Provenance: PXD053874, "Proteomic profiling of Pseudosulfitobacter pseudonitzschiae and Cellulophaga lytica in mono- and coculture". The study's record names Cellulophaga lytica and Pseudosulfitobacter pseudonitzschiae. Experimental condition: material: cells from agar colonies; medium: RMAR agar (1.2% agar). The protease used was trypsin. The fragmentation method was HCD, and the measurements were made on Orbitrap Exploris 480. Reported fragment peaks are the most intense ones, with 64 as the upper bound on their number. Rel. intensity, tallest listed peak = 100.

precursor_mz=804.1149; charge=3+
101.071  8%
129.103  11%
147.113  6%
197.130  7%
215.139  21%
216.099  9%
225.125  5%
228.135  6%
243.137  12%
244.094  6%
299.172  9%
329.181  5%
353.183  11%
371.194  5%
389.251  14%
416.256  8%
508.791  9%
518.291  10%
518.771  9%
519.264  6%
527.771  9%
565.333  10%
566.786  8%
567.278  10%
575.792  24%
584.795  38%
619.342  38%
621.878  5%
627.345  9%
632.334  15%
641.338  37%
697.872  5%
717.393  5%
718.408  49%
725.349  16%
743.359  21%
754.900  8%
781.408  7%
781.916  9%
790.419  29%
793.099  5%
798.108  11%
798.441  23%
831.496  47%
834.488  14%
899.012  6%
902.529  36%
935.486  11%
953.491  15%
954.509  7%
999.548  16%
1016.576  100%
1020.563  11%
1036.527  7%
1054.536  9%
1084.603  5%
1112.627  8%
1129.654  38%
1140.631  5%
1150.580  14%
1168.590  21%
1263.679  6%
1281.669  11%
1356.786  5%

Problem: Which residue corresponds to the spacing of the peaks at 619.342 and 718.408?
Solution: The interval measures 99.066 and matches valine (V), residue mass 99.068.

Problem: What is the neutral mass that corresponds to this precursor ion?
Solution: It comes to 2409.323 Da, via (m/z − 1.00728) × 3.

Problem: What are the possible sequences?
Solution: ELQDKEPLTNLLNALVTENKK
Match confidence: very high

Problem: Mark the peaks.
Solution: 1016.576 [y_9], 718.408 [y_6], 831.496 [y_7], 1129.654 [y_10], 584.795 [b_10^2], 619.342 [y_5], 641.338 [b_11^2], 902.529 [y_8], 790.419 [b_14^2], 575.792 [b_10-H2O^2], 798.441 [precursor-NH3^3], 1168.590 [b_10], 743.359 [b_6], 215.139 [a_2], 725.349 [b_6-H2O], 999.548 [y_9-NH3], 632.334 [b_11-H2O^2], 953.491 [b_8], 834.488 [y_15^2], 389.251 [y_3], 1150.580 [b_10-H2O], 243.137 [b_2], 1020.563 [y_18^2], 798.108 [precursor-H2O^3], 353.183 [b_3-H2O], 129.103 [y_1-H2O], 1281.669 [b_11], 935.486 [b_8-H2O], 565.333 [y_10^2], 518.291 [y_4], 781.916 [b_14-NH3^2], 1054.536 [b_9], 216.099 [TN internal], 508.791 [y_9^2], 527.771 [b_9^2], 518.771 [b_9-H2O^2], 299.172 [LNA internal], 416.256 [y_7^2], 1112.627 [y_10-NH3], 101.071 [Q immonium], 754.900 [b_13^2], 1036.527 [b_9-H2O], 781.408 [b_14-H2O^2], 147.113 [y_1], 519.264 [b_9-NH3^2], 228.135 [NL internal], 899.012 [y_16^2], 244.094 [QD internal], 329.181 [LTN internal], 697.872 [b_12^2], 1356.786 [y_12], 371.194 [b_3], 225.125 [b_2-H2O], 1084.603 [y_19^2], 621.878 [y_11^2]

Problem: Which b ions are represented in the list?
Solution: b2, b3, b6, b8, b9, b10, b11, b12, b13 and b14.

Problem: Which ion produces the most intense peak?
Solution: m/z 1016.576 is identified as y_9, representing the last 9 residues (NALVTENKK), charge 1+.

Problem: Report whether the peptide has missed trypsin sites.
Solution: 2 left uncut: after K5 and K20.